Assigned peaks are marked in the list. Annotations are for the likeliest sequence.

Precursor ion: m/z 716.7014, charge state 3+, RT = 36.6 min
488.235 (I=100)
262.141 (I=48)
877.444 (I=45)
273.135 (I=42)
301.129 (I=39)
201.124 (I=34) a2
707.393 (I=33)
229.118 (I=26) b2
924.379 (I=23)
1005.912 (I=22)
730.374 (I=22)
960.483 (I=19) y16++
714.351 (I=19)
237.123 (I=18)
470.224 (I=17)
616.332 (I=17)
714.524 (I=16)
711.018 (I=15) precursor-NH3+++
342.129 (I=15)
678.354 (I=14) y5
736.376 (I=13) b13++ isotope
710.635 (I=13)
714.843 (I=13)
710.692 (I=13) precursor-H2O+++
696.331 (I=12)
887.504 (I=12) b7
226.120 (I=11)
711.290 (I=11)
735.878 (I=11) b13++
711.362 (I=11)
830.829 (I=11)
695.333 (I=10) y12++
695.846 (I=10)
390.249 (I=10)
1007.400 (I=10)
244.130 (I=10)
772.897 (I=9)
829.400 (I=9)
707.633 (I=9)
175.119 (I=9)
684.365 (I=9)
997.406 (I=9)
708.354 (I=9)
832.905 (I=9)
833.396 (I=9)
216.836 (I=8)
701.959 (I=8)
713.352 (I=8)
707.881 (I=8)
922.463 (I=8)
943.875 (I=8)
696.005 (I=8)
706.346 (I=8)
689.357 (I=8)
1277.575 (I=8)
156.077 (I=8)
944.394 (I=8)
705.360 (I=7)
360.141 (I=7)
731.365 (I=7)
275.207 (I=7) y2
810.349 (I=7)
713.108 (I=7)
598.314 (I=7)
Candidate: VEFNIRKPNEGADGQW[Dioxidation]KK (0.35)

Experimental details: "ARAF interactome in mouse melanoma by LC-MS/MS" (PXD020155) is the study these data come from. Sample: Mus musculus. Sample conditions: strain: NRAS-mutated mouse melanoma cells; material: cultured melanoma cells; medium: HAM F-12 with 10% fetal bovine serum; extract: anti-ARAF immunoprecipitation, on-bead tryptic digest. Digest: trypsin. The spectra come from Q Exactive HF-X, and fragmentation was by HCD.